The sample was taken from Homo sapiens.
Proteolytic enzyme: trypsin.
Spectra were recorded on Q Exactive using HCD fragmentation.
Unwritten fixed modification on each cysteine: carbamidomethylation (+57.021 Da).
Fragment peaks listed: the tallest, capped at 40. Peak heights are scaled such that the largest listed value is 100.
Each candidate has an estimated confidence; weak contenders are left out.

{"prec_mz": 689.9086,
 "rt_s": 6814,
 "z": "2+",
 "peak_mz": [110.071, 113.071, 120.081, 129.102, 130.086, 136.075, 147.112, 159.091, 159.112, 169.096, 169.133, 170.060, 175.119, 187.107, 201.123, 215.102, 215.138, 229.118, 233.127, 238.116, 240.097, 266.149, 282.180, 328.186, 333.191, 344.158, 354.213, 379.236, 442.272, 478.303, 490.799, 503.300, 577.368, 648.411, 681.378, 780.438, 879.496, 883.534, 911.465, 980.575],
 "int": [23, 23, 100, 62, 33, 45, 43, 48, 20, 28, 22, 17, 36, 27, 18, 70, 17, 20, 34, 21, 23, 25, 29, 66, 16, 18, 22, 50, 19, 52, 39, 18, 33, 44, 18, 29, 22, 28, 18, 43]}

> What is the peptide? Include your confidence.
{"VDLAPPALVVAWK": "confident"}

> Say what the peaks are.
{"129.102": "y1-H2O+", "130.086": "y1-NH3+", "147.112": "y1+", "159.091": "immonium W", "187.107": "a2+", "215.102": "b2+", "266.149": "internal-APP", "282.180": "internal-LAP", "328.186": "b3+", "333.191": "y2+", "379.236": "internal-LAPP", "442.272": "y8++", "478.303": "internal-PPALV", "490.799": "y9++", "503.300": "y4+", "577.368": "internal-PPALVV", "883.534": "y8+"}

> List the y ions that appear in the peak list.
y1, y2, y4, y8 and y9.

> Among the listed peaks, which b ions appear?
b2 and b3.